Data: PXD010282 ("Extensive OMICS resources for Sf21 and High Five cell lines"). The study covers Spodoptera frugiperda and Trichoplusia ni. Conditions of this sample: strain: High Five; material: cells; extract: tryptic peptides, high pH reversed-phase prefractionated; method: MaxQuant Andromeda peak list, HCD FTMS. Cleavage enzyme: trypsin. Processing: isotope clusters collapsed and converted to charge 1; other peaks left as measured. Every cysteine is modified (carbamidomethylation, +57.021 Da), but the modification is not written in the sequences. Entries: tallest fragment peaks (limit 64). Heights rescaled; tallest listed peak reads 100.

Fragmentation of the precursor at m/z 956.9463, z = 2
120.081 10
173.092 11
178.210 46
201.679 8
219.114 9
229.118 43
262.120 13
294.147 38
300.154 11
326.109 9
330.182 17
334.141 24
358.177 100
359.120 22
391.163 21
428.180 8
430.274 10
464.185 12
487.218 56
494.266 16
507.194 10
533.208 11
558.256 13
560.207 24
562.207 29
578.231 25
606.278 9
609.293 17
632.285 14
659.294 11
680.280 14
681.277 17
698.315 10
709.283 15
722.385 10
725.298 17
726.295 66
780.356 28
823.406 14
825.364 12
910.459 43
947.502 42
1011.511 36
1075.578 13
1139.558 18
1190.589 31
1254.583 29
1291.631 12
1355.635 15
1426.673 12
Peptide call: (pyro)-QFVEATDGATSTLDSIM(ox)K - 0.99
Modifications: cyclisation to pyroglutamate on the N-terminus and oxidation on M17
Error: +0.5 ppm
Bonds covered: 11 of 17
Annotation: [(294.147, "y2"), (494.266, "y4"), (609.293, "y5"), (722.385, "y6"), (910.459, "y8"), (1011.511, "y9"), (1139.558, "y11"), (1254.583, "y12"), (1355.635, "y13"), (1426.673, "y14"), (358.177, "b3"), (487.218, "b4"), (558.256, "b5"), (659.294, "b6"), (947.502, "y9-CH4SO"), (1190.589, "y12-CH4SO"), (1291.631, "y13-CH4SO"), (330.182, "a3"), (300.154, "VEA internal"), (120.081, "immonium F")]